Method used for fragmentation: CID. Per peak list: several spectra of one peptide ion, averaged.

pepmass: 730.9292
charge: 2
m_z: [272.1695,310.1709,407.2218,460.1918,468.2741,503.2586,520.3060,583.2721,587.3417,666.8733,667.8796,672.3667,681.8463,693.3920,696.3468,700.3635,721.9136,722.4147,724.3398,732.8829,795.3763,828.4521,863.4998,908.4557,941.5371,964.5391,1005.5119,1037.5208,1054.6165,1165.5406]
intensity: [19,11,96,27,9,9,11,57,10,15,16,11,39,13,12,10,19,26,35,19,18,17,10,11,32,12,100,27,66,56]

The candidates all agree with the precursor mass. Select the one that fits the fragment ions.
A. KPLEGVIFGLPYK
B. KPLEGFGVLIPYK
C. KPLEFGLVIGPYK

B

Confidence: almost certain, 99%
Assigned peaks: 310.1709 y(2)+, 407.2218 y(3)+, 468.2741 b(4)+, 520.3060 y(4)+, 666.8733 y(12)++, 672.3667 b(6)+, 721.9136 prec-H2O++, 722.4147 prec-NH3++, 828.4521 b(8)+, 941.5371 b(9)+, 1054.6165 b(10)+